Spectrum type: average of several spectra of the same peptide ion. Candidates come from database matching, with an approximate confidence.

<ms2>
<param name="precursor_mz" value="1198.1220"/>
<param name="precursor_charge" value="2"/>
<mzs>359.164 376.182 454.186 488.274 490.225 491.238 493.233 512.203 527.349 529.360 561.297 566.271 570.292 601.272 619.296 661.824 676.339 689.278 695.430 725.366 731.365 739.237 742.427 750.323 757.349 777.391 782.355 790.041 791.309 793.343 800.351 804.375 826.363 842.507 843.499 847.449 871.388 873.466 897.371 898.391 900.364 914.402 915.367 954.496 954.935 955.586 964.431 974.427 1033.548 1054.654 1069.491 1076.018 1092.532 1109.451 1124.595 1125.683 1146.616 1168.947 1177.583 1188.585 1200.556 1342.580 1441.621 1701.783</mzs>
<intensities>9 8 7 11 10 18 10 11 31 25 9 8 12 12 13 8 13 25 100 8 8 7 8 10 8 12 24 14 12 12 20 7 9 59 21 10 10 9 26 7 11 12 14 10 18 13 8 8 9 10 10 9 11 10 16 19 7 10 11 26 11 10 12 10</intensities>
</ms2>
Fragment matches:
b5+: 490.225
int. SFYN: 512.203
y5+: 527.349
b6-H2O+: 619.296
y7+: 695.430
b7-H2O+: 782.355
b7+: 800.351
y8+: 842.507
y8+ 13C: 843.499
b8-NH3+: 897.371
b8+: 914.402
y9+: 955.586
y10+: 1054.654
y11+: 1125.683
Top candidate: MSIASFYNPGSDAVIFPAPALVK - 90%
PTMs: none | Share of listed intensity explained: 40%

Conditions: organism=Zea mays. Peptide fragmentation: CID.